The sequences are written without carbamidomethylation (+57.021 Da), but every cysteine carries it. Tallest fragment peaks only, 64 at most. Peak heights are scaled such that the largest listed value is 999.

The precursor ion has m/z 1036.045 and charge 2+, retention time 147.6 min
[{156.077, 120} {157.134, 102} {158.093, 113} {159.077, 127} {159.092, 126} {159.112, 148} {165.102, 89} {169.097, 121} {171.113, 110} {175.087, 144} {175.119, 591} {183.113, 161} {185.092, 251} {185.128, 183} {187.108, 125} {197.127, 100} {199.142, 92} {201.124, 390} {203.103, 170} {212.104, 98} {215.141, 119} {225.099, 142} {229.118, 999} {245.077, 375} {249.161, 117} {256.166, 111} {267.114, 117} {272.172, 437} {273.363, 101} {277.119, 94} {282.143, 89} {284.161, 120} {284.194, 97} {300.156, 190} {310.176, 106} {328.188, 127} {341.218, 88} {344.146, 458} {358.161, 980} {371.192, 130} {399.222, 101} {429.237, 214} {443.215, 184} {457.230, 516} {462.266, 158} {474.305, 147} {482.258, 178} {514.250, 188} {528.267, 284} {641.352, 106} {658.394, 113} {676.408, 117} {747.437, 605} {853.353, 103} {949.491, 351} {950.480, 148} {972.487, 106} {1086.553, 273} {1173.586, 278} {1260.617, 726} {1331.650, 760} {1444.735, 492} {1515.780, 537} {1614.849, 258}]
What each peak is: y1 +R (175.119) | y4 +SSL (462.266) | y6 +TL (676.408) | y7 +A (747.437) | y9 +SD (949.491) | y10 +H (1086.553) | y11 +S (1173.586) | y12 +S (1260.617) | y13 +A (1331.650) | y14 +L (1444.735) | y15 +A (1515.780) | y16 +V (1614.849) | b2 +LD (229.118) | b3 +E (358.161) | b4 +V (457.230) | y1-NH3 (158.093) | y6-H2O (658.394) | a2 (201.124) | a4 (429.237) | int(AL-CO) (157.134) | int(AS) (159.077) | int(VA) (171.113) | int(AL) (185.128) | int(TL-H2O) (197.127) | int(VV) (199.142) | int(TL) (215.141) | int(SH) (225.099) | int(DE) (245.077) | int(ALA) (256.166) | int(EVV-H2O) (310.176) | int(EVV) (328.188) | int(DEV) (344.146) | int(EVVA) (399.222) | int(DEVV) (443.215)
Assignment: LDEVVALASSHSDATLSSLR - 0.99
Modifications: none | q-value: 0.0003 | Protein match: Flagellar radial spoke protein 2 (RSP2, Q6UBQ3) | Residues: 465-484 | Measured neutral mass: 2070.075 Da | Termini: one end was not made by the enzyme | Residues the ladder does not order: L1-D2, S12-D13, T15-L16, S17-L19

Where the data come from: The sample analysed here came from Chlamydomonas reinhardtii. The sample: strain: M32; genotype: wild type; material: isolated cilia. Proteolysis was carried out with trypsin. The spectra come from Q Exactive HF, and fragmentation was by HCD.